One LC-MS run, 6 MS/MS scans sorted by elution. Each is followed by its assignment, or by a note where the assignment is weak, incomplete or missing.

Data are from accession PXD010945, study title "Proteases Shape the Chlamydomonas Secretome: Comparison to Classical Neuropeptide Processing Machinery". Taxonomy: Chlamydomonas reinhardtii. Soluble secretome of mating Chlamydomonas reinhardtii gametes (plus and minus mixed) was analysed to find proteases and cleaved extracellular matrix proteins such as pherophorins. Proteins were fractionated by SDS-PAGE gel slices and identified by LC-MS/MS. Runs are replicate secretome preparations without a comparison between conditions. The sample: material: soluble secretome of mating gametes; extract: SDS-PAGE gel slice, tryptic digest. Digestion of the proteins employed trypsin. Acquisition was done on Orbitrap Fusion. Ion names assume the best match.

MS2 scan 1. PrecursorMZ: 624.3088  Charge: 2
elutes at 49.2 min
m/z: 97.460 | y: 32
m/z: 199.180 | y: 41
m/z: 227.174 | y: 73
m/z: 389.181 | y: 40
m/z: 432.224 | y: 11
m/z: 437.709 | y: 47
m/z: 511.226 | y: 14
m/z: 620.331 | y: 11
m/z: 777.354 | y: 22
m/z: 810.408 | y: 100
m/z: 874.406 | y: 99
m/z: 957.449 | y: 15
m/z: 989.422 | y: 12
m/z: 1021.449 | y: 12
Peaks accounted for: y3 +QER = 432.224 | y6 +PM[+15.9949]T = 777.354 | y6++ = 389.181 | y7 +P = 874.406 | y7++ = 437.709 | y8 +M[+15.9949] = 1021.449 | y8++ = 511.226 | b2 +LI = 227.174 | y7-CH4SO = 810.408 | y8-CH4SO = 957.449 | a2 = 199.180
Proposed peptide: LIM[+15.9949]PPM[+15.9949]TQER
ID confidence: 0.90

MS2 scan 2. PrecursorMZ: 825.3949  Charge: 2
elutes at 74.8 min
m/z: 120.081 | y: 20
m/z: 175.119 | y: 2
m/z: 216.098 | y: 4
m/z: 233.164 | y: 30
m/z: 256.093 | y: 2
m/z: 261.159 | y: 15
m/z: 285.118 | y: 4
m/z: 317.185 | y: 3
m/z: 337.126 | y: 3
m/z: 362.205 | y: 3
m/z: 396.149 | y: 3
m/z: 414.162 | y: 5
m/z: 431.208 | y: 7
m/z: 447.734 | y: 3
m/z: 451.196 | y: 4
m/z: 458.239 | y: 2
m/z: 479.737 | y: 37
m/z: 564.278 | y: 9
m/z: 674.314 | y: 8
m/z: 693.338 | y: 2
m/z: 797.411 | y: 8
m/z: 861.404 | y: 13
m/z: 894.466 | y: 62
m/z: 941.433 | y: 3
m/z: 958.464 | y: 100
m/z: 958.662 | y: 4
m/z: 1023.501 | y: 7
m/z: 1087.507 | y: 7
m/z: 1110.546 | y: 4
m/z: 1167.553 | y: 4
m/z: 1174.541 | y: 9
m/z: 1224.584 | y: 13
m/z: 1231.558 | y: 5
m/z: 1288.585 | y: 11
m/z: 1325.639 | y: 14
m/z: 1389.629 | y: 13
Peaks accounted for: y1 +R = 175.119 | y3 +M[+15.9949]E = 451.196 | y4 +L = 564.278 | y7 +PAE = 861.404 | y7++ = 431.208 | y8 +P = 958.464 | y8++ = 479.737 | y9 +E = 1087.507 | y10 +S = 1174.541 | y11 +G = 1231.558 | y12 +G = 1288.585 | y13 +T = 1389.629 | b2 +LF = 261.159 | b3 +T = 362.205 | y7-CH4SO = 797.411 | y8-CH4SO = 894.466 | y8-NH3 = 941.433 | y8-CH4SO++ = 447.734 | y10-CH4SO = 1110.546 | y11-CH4SO = 1167.553 | y12-CH4SO = 1224.584 | y13-CH4SO = 1325.639 | b5-H2O = 458.239 | b7-H2O = 674.314 | a2 = 233.164 | TGG internal = 216.098 | F immonium = 120.081
Proposed peptide: LFTGGSEPPAELM[+15.9949]ER
ID confidence: 0.99

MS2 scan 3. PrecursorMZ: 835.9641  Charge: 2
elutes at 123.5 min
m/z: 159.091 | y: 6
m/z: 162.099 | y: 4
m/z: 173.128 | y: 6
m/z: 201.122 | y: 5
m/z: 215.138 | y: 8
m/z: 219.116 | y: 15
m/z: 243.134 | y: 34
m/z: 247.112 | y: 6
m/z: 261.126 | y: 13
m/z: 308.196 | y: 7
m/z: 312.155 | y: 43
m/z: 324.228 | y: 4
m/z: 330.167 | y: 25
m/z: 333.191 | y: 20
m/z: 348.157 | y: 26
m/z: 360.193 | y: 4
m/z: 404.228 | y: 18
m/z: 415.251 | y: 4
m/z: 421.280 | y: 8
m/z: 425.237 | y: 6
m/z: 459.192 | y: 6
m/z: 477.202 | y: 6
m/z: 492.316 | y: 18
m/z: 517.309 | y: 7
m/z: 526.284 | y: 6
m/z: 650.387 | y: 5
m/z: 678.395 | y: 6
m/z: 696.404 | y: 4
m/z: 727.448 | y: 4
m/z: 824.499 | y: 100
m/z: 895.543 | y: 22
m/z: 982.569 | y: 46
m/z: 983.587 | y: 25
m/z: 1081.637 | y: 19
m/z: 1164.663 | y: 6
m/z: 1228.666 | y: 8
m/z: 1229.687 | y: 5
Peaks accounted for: y2 +WK = 333.191 | y3 +A = 404.228 | y4 +I = 517.309 | y6 +PL = 727.448 | y7 +P = 824.499 | y8 +A = 895.543 | y9 +S = 982.569 | y10 +V = 1081.637 | y11 +M[+15.9949] = 1228.666 | b2 +IE = 243.134 | b3 +S = 330.167 | b3-H2O = 312.155 | b4-H2O = 425.237 | b5-CH4SO = 526.284 | a2 = 215.138 | SI-CO internal = 173.128 | SI internal = 201.122 | M[+15.9949]V-CO internal = 219.116 | M[+15.9949]V internal = 247.112 | IM[+15.9949] internal = 261.126 | PPL internal = 308.196 | PLI internal = 324.228 | SIM[+15.9949] internal = 348.157 | IM[+15.9949]V internal = 360.193 | PPLI internal = 421.280 | ESIM[+15.9949] internal = 477.202 | PPLIA internal = 492.316 | PPLIAW internal = 678.395 | W immonium = 159.091
Proposed peptide: IESIM[+15.9949]VSAPPLIAWK
ID confidence: 0.99

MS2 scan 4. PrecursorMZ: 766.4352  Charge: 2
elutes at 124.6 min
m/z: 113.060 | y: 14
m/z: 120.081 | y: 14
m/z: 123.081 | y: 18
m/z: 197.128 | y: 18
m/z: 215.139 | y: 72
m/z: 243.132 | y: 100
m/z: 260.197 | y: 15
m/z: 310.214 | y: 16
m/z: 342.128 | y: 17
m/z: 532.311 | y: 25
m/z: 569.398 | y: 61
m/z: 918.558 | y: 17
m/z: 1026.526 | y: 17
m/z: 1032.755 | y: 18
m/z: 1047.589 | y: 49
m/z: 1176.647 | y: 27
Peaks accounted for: y2 +LK = 260.197 | y5 +PLV = 569.398 | y8 +TFT = 918.558 | y9 +E = 1047.589 | y10 +E = 1176.647 | b2 +EL = 243.132 | a2 = 215.139 | F immonium = 120.081
Proposed peptide: ELIEETFTPLVLK
ID confidence: 0.99

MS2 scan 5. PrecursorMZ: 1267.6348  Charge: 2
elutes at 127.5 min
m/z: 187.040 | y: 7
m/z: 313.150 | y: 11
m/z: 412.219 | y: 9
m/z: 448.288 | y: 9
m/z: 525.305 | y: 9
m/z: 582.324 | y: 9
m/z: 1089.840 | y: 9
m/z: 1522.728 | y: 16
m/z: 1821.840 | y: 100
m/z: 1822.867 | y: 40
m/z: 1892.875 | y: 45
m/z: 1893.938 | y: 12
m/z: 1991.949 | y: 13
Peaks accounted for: y13 = 1522.728 | y16 +PSD = 1821.840 | y17 +A = 1892.875 | y18 +V = 1991.949 | b6-H2O = 525.305
Proposed peptide: ISAATVVAPSDLFSLNDETGELER
ID confidence: 0.60

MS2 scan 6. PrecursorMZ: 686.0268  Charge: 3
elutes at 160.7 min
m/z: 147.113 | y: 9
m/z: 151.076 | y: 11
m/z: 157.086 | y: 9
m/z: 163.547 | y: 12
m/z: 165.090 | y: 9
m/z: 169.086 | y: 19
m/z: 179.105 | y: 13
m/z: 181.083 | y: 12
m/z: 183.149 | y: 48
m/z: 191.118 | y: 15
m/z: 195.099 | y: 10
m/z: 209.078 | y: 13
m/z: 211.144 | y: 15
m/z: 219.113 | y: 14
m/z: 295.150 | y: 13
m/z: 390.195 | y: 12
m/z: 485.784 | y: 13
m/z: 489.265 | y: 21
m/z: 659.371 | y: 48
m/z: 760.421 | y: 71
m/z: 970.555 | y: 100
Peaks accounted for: y1 +K = 147.113 | y3 +EN = 390.195 | y4 +V = 489.265 | y6 +GL = 659.371 | y7 +T = 760.421 | y9 +PL = 970.555 | y9++ = 485.784 | b2 +AF = 219.113 | a2 = 191.118 | LP-CO internal = 183.149 | LP internal = 211.144
Proposed peptide: AFTDLFDYLPLTGLVENK
ID confidence: 0.90